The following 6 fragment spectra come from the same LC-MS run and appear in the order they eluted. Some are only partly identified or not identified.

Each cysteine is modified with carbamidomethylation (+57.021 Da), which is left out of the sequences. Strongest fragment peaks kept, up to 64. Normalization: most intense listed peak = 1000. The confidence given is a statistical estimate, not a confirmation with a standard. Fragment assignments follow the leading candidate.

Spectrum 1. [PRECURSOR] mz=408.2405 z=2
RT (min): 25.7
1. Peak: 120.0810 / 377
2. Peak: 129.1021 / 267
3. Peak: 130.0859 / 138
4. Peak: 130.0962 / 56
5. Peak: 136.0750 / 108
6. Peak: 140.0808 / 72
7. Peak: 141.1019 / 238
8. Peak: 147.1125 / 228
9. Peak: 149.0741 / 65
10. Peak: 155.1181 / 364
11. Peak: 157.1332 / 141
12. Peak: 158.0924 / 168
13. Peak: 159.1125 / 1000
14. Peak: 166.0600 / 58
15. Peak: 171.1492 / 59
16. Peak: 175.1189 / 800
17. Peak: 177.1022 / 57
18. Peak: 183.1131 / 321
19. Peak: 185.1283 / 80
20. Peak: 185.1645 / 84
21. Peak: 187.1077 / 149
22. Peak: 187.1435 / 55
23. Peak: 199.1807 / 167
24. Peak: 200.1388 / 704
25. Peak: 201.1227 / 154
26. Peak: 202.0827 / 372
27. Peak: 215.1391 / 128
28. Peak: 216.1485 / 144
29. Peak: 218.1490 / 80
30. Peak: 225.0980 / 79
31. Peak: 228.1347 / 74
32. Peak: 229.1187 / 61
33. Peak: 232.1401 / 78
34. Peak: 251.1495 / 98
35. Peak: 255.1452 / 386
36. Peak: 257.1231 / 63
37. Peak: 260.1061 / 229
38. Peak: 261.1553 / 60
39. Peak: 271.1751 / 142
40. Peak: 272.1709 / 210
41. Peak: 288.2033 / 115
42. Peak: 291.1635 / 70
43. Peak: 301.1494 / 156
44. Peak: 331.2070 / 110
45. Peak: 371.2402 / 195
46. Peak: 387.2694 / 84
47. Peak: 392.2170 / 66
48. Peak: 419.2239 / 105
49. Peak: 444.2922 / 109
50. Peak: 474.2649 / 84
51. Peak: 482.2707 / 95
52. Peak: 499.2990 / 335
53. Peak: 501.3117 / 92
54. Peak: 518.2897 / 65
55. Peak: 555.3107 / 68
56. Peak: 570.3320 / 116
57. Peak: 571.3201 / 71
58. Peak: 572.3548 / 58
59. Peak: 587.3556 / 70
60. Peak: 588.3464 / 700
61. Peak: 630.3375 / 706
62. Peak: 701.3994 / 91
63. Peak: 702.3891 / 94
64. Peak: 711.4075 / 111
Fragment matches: 175.1189 [y1], 288.2033 [y2], 387.2694 [y3], 501.3117 [y4], 588.3464 [y5], 228.1347 [b2], 158.0924 [y1-NH3], 271.1751 [y2-NH3], 570.3320 [y5-H2O], 571.3201 [y5-NH3], 200.1388 [a2], 301.1494 [internal-SNV]
Ranked matches:
1. NISNVIR, 0.85
Formula: C34H62N12O11 | Bond coverage: 5 of 6 | Species: Proteus mirabilis

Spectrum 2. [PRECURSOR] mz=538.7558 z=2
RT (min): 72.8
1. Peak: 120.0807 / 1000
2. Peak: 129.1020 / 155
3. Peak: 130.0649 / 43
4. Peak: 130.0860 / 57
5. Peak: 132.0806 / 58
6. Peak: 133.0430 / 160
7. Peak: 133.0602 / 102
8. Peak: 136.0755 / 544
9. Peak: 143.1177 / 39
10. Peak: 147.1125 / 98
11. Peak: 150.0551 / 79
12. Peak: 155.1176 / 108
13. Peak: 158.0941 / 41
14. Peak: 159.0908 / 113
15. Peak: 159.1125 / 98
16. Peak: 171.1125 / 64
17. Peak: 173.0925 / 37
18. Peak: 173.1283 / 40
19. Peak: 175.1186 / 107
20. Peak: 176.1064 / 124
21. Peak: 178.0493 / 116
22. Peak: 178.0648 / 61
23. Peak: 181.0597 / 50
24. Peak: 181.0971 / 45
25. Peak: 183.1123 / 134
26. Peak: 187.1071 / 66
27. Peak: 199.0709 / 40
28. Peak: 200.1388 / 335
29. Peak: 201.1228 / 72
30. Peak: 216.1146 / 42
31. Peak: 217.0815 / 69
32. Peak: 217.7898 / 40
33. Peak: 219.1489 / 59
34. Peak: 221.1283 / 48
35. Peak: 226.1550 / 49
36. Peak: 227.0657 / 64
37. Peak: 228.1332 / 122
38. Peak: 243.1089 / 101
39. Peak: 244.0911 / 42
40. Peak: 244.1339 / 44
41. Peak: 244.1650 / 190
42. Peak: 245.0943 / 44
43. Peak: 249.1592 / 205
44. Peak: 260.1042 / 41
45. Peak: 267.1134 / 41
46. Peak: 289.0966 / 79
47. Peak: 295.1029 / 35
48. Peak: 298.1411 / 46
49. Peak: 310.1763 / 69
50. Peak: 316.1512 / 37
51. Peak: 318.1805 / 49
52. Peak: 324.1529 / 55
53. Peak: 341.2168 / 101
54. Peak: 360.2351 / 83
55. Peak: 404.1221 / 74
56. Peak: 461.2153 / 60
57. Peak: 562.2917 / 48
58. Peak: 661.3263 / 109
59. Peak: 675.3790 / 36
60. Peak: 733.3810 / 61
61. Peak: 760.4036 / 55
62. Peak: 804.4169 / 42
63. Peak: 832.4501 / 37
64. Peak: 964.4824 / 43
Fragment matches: no assignments
Ranked matches: no reliable match

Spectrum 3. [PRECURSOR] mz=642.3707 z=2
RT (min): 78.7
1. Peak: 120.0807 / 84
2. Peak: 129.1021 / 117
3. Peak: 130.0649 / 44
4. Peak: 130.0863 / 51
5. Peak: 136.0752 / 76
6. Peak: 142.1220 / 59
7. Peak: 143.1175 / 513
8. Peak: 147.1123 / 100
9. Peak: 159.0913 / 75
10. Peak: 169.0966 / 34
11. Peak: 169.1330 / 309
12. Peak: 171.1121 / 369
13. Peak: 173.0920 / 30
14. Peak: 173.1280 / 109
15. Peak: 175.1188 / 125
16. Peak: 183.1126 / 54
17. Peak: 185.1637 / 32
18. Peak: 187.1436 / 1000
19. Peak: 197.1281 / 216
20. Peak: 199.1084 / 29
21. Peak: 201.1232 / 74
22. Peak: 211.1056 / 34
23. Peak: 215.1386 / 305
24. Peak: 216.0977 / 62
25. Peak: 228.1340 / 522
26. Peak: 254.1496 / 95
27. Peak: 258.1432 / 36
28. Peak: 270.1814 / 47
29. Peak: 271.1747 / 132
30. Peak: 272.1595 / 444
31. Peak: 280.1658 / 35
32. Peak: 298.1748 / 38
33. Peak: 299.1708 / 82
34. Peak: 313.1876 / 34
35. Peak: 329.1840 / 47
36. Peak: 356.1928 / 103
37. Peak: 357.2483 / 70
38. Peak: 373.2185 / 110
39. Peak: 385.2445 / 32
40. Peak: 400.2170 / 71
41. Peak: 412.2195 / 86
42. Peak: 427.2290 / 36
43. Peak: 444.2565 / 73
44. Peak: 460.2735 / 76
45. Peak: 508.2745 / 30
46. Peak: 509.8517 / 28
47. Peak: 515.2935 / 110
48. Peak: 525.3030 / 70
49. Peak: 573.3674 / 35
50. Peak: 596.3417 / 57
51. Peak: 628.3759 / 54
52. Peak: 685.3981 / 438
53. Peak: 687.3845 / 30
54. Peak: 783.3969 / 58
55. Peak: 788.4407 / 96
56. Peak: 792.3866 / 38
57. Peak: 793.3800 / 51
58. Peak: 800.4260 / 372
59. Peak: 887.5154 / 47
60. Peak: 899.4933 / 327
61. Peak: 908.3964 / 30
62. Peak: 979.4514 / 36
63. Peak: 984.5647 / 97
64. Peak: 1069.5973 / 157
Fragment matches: no assignments
Ranked matches: unknown
Part of the spectrum fits: GLGAPVTNIALEK (2+, m/z 641.87): 147.1123 [y1], 171.1121 [b2], 228.1340 [b3], 299.1708 [b4], 460.2735 [y4], 596.3417 [b7], 887.5154 [y8]

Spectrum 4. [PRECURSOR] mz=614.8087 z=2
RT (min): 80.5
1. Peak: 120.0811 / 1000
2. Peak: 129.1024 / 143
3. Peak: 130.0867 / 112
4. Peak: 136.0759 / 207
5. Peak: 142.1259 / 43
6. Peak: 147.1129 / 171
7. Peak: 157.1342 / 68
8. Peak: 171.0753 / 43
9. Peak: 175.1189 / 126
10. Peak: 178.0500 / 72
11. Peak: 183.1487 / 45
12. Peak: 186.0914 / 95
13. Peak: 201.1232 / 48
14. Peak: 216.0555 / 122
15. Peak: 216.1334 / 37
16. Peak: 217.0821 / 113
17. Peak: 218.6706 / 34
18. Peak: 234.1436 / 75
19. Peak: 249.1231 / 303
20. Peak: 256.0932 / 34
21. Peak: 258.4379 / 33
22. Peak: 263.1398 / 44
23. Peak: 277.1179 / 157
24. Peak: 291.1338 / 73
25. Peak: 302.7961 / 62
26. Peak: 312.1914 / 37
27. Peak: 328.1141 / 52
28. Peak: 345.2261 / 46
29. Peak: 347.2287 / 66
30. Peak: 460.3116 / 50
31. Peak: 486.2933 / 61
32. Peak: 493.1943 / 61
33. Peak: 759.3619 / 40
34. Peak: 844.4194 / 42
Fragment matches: no assignments
Ranked matches: no reliable match

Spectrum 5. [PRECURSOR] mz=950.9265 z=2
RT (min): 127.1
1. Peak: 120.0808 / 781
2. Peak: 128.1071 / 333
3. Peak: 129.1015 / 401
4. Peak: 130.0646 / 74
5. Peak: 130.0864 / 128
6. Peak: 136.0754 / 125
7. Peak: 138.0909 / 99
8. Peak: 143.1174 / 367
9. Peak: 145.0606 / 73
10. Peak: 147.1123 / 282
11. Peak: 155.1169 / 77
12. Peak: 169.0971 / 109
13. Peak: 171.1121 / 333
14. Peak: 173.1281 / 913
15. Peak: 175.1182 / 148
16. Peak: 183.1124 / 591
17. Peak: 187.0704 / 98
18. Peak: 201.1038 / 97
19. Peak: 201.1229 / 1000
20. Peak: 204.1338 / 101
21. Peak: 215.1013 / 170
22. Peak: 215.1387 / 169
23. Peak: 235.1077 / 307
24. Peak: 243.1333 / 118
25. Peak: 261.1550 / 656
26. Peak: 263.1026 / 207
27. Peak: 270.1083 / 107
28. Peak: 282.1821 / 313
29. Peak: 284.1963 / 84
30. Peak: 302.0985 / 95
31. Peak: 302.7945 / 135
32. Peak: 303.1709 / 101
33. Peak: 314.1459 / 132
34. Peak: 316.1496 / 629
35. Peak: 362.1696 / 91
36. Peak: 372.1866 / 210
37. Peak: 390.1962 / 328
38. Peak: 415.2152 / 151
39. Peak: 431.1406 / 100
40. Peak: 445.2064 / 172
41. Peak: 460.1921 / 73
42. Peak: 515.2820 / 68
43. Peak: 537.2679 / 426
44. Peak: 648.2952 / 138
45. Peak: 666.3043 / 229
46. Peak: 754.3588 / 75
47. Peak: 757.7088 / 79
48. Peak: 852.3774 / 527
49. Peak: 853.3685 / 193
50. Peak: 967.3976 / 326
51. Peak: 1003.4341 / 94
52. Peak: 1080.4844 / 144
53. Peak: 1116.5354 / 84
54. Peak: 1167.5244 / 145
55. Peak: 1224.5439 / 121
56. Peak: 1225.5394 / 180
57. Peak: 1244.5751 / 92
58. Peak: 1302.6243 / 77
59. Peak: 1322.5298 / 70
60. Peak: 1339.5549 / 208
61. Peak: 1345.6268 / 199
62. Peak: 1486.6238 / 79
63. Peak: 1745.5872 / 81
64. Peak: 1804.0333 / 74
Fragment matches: no assignments
Ranked matches: no reliable match

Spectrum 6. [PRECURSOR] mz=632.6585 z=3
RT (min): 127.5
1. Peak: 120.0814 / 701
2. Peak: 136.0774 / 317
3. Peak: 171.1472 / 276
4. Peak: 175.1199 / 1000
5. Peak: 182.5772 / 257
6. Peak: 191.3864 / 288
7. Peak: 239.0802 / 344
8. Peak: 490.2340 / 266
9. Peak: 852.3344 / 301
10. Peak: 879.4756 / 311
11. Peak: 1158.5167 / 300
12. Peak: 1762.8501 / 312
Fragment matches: 175.1199 [y1], 120.0814 [F immonium], 136.0774 [Y immonium]
Ranked matches:
1. LNFYQQANALVDKTDR, 0.55

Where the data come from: Organisms in this study: Candida albicans and Proteus mirabilis HI4320. The study asks why coinfection of enterocytes with Candida albicans and Proteus mirabilis causes more host cell damage than either microbe alone. For proteomics, P. mirabilis was grown in plain cell culture medium (KBM) or in Candida-conditioned KBM (CCM) for 5 h. Bacterial pellets (proteome) and supernatants (secretome) were analysed to compare hemolysin HpmA abundance. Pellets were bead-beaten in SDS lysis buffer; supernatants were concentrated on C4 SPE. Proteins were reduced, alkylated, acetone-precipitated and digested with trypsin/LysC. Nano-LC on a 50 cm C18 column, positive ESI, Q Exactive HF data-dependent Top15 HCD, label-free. Recorded for this sample: strain: HI4320; medium: KBM cell culture medium; treatment: none (unconditioned medium); time: 5 h. Proteins were subjected to digestion with trypsin. Note that the instrument was Q Exactive HF.